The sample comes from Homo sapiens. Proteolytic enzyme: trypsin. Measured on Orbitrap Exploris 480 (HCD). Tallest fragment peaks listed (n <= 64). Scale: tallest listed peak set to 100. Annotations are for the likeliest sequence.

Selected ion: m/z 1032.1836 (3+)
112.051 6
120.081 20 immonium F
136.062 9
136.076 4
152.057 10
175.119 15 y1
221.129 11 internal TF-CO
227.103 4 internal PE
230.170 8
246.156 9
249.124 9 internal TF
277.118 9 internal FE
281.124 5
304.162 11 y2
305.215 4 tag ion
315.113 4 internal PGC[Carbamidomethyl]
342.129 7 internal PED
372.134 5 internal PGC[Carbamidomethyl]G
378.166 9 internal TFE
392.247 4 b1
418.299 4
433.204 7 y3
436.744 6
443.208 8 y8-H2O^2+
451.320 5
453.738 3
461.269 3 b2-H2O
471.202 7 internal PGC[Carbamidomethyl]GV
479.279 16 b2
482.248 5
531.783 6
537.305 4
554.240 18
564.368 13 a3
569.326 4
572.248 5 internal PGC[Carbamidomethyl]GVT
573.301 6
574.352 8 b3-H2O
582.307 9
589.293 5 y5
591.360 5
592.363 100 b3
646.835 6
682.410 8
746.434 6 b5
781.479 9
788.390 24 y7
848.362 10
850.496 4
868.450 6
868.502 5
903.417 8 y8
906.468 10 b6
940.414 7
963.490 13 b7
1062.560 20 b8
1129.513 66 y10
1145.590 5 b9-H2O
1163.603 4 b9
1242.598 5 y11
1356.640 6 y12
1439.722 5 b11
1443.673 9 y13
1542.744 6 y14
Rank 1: [TMTpro]-SSIPGC[Carbamidomethyl]GVTFEIVSNIPEDAQGVEER (0.99)
Theoretical neutral mass: 3093.5249 Da | Precursor mass error: +1.3 ppm | Cleavages seen: 20 of 25 | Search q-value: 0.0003 | From protein: Kinesin-like protein KIF13B (KIF13B, Q9NQT8) | Taxon: Homo sapiens | Order not fixed by the main ion series: P4-G5, F10-E11, P17-E18, A20-Q21, G22-V23